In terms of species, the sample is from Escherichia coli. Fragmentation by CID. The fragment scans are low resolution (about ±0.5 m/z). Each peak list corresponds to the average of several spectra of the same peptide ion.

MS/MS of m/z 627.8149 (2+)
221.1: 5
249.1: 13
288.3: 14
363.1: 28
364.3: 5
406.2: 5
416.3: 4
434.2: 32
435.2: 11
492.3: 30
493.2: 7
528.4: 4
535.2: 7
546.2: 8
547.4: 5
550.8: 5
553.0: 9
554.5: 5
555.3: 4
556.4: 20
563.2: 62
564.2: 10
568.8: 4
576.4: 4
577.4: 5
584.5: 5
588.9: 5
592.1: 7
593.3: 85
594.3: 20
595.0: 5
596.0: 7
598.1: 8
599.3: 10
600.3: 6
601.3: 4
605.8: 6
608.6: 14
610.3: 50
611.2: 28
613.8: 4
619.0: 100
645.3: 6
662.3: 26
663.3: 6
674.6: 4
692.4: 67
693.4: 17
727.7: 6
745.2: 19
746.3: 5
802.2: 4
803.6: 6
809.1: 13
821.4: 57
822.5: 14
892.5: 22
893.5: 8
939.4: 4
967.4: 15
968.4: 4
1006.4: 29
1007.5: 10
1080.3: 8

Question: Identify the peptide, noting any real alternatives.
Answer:
* E[Glu->pyro-Glu]HNAEVTGFIR - near certain

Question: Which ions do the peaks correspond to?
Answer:
a2+: 221.1
b2+: 249.1
y2+ or y5-H2O++: 288.3
b3+: 363.1
b3+ M+1: 364.3
a4+: 406.2
b4-H2O+: 416.3
b4+: 434.2
y4+: 492.3
y4+ M+1: 493.2
a5+: 535.2
b5-NH3+: 546.2
b5+: 563.2
b5+ M+1: 564.2
y5-NH3+: 576.4
y5+: 593.3
y5+ M+1: 594.3
prec-H2O++: 619.0
b6-NH3+: 645.3
b6+: 662.3
b6+ M+1: 663.3
y6+: 692.4
y6+ M+1: 693.4
y7+: 821.4
y7+ M+1: 822.5
y8+: 892.5
y8+ M+1: 893.5
a9+: 939.4
b9+: 967.4
b9+ M+1: 968.4
y9+: 1006.4
y9+ M+1: 1007.5

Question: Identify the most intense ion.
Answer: The m/z 619.0 peak is prec-H2O++, meaning the whole peptide after loss of water.

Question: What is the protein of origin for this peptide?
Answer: Elongation factor Ts (tsf, P0A6P1), residues 248 to 258.

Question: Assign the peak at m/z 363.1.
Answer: The ion b3+ gives the peak at m/z 363.1; it corresponds to the first 3 residues (EHN), charge 1+.

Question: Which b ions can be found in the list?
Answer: b2, b3, b4, b5, b6 and b9.